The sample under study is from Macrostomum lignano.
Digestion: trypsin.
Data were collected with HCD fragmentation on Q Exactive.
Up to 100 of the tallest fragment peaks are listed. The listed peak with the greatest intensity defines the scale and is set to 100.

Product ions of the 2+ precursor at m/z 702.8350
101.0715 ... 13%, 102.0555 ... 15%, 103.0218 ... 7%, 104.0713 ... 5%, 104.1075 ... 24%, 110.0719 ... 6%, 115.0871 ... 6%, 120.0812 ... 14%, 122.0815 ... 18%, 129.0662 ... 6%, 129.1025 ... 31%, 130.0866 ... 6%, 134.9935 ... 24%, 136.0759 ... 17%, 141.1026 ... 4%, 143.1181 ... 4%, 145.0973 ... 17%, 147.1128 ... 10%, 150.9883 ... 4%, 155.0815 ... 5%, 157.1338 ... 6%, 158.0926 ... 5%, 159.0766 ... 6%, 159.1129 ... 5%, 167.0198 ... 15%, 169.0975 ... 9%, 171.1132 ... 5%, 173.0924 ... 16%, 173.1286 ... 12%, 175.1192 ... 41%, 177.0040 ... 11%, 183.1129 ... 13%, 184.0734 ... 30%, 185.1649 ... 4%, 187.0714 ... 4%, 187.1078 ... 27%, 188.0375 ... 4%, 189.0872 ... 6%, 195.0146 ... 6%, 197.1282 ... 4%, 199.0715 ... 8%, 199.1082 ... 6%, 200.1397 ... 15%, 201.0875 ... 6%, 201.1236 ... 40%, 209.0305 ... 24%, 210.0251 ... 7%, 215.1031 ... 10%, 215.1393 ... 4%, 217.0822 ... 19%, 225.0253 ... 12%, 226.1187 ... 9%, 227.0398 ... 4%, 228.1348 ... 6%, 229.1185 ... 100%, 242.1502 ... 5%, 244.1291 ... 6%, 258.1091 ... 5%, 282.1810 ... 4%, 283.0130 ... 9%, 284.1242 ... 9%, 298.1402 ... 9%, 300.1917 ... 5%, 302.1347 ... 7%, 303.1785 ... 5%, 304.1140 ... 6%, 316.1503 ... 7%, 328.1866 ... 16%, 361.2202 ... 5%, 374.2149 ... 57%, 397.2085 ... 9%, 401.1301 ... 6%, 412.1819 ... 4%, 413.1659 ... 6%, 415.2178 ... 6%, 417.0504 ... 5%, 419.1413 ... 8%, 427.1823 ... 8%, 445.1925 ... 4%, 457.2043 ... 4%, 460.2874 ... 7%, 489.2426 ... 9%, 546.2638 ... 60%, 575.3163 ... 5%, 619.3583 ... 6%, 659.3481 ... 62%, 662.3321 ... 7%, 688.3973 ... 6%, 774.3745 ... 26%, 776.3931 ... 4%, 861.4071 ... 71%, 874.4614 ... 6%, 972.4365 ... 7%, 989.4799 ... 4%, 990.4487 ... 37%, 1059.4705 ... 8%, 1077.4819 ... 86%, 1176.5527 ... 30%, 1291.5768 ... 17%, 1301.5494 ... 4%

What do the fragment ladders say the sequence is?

Precursor m/z 702.8350 at 2+ works out to 1403.655 Da neutral mass.

Reading the y ions from the C-terminus, with water plus a proton (19.018) as the start:
y1 175.1192: +156.1014 = R
y2 303.1785: +128.0593 = Q
y3 374.2149: +71.0364 = A
y4 489.2426: +115.0277 = D
y5 546.2638: +57.0212 = G
y6 659.3481: +113.0843 = L/I
y7 774.3745: +115.0264 = D
y8 861.4071: +87.0326 = S
y9 990.4487: +129.0416 = E
y10 1077.4819: +87.0332 = S
y11 1176.5527: +99.0708 = V
y12 1291.5768: +115.0241 = D
Last y ion to MH+: 113.09 = L/I

b fragments, read from the N-terminus, starting with one proton (1.007):
b2 229.1185: +228.1112 = tentatively D + L/I, or E + V, or M + P, order unknown
b3 328.1866: +99.0681 = V
b4 415.2178: +87.0312 = S

Matched peptide: IDVSESDIGDAQR. Calculated mass: 1403.653 Da. Telling L from I takes more than these masses.

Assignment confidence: 99%
Ions assigned:
101.0715 → Imm-Q
102.0555 → Imm-E
143.1181 → int. IG-CO
158.0926 → y1-NH3+
159.0766 → int. DA-CO
159.1129 → int. VS-CO
169.0975 → int. VS-H2O
171.1132 → int. IG
175.1192 → y1+
187.0714 → int. DA
187.1078 → int. VS
189.0872 → int. SE-CO
199.0715 → int. SE-H2O
201.1236 → a2+
215.1031 → int. DV
217.0822 → int. SE
229.1185 → b2+
284.1242 → int. DVS-H2O
298.1402 → int. VSE-H2O
300.1917 → a3+
302.1347 → int. DVS
303.1785 → y2+
304.1140 → int. SES
316.1503 → int. VSE
328.1866 → b3+
374.2149 → y3+
397.2085 → b4-H2O+
415.2178 → b4+
419.1413 → int. SESD
445.1925 → int. ESDI
489.2426 → y4+
546.2638 → y5+
659.3481 → y6+
774.3745 → y7+
861.4071 → y8+
972.4365 → y9-H2O+
990.4487 → y9+
1059.4705 → y10-H2O+
1077.4819 → y10+
1176.5527 → y11+
1291.5768 → y12+